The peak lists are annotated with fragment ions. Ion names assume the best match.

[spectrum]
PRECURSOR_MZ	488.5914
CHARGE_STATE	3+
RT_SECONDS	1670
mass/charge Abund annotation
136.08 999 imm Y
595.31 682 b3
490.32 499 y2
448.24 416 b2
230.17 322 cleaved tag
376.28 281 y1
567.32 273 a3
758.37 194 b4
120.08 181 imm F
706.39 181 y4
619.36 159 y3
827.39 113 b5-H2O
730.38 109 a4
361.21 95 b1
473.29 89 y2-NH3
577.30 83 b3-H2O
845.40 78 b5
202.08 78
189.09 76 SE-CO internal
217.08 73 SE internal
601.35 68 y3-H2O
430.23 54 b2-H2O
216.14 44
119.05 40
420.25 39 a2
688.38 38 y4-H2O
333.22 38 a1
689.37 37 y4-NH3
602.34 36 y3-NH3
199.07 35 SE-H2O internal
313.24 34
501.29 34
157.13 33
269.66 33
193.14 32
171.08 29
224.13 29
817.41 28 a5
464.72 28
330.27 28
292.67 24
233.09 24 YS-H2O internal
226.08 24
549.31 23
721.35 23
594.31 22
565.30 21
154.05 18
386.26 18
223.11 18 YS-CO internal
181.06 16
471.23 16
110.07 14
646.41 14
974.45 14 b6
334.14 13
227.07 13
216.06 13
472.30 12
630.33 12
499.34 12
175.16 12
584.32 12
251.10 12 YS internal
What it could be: {"(tmt)-MSFYSENK(tmt)": "99%"}
PTMs: a TMT 6/10/11-plex tag on the N-terminus and a TMT 6/10/11-plex tag on K8
Share of listed intensity explained: 87%
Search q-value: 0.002
Specificity: one end was not made by the enzyme

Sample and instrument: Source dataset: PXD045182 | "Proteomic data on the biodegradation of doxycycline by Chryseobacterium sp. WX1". The specimen is from Chryseobacterium sp. P567. Sample conditions: strain: WX1; material: cells; time: 24 h; medium: doxycycline degradation medium. Protease used: trypsin. Run on Orbitrap Exploris 480, fragmented with HCD.